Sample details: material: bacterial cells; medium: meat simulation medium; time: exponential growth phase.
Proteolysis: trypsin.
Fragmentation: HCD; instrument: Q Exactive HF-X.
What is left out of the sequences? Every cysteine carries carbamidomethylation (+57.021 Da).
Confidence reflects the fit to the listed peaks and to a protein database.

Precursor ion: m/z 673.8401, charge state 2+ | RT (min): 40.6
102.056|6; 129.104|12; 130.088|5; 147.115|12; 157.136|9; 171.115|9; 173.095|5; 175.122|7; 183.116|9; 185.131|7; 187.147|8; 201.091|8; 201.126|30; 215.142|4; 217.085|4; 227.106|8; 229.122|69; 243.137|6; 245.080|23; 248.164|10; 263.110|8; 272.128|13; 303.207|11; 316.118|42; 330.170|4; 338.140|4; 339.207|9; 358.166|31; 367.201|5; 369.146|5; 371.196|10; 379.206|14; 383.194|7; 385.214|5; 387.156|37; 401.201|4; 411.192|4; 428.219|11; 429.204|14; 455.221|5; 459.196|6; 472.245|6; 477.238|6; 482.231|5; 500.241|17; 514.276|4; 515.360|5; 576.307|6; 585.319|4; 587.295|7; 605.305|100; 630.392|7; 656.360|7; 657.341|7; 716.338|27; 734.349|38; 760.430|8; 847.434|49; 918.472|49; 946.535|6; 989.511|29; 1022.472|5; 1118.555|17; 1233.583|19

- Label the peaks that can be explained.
  147.12 y(1), 248.16 y(2), 379.21 y(3), 605.31 y(5), 734.35 y(6), 847.43 y(7), 918.47 y(8), 989.51 y(9), 1118.56 y(10), 1233.58 y(11), 229.12 b(2), 358.17 b(3), 429.20 b(4), 500.24 b(5), 129.10 y(1)-H2O, 130.09 y(1)-NH3, 587.30 y(5)-H2O, 716.34 y(6)-H2O, 411.19 b(4)-H2O, 482.23 b(5)-H2O, 201.13 a(2), 330.17 a(3), 472.25 a(5), 157.14 internal AI-CO, 173.10 internal EA-CO, 185.13 internal AI, 201.09 internal EA, 215.14 internal IE-CO, 217.09 internal DE-CO, 227.11 internal EP, 243.14 internal IE, 245.08 internal DE, 272.13 internal EAA, 316.12 internal DEA, 385.21 internal EAAI, 387.16 internal DEAA, 459.20 internal PEMT, 102.06 imm(E)

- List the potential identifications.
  {"IDEAAIEPEMTK": "99%"}